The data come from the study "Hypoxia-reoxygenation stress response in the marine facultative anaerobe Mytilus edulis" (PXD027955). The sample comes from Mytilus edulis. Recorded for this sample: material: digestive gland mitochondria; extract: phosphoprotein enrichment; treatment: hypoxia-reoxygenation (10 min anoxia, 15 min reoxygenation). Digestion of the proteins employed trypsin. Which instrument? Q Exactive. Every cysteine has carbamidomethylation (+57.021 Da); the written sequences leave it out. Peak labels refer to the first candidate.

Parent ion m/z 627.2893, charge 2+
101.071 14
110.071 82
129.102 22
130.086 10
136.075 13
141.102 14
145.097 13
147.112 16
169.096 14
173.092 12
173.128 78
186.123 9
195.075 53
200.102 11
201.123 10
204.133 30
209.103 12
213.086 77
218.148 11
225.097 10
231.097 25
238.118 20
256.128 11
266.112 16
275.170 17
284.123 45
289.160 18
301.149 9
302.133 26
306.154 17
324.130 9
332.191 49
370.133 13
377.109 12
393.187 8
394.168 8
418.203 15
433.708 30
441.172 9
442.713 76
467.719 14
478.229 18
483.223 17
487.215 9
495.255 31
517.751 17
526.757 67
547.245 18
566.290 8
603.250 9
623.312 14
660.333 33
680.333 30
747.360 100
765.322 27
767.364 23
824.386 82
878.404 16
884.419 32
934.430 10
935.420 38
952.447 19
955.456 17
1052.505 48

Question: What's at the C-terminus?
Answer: The residue is lysine (K).

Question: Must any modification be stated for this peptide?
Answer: Modified: yes (acetylation on the N-terminus).

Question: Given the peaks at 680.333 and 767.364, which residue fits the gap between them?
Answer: Subtraction gives 87.031, which matches the residue mass of serine (S) (87.032).

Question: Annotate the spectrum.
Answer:
- y1 +K, 147.112
- y2 +G, 204.133
- y3 +A, 275.170
- y4 +G, 332.191
- y5 +Y, 495.255
- y6 +A, 566.290
- y7 +G, 623.312
- y8 +G, 680.333
- y9 +S, 767.364
- y10 +G, 824.386
- y11 +Q, 952.447
- b2 +[Acetyl]-ST, 231.097
- b3 +A, 302.133
- b5 +QG, 487.215
- y1-18, 129.102
- y1-17, 130.086
- y2-18, 186.123
- y5-17, 478.229
- y11-18, 934.430
- y11-17, 935.420
- y11-18^2, 467.719
- b2-18, 213.086
- b3-18, 284.123
- internal TAQ, 301.149
- Q immonium, 101.071
- Y immonium, 136.075

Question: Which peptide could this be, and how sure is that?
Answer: [Acetyl]-STAQGSGGAYGAGK (confidence 0.99)
Probably co-isolated: SIPAHSLEEGGR (2+), giving b2 201.123, y3 289.160, y4 418.203, y5 547.245, y6 660.333, y7 747.360, y8 884.419, y9 955.456, y10 1052.505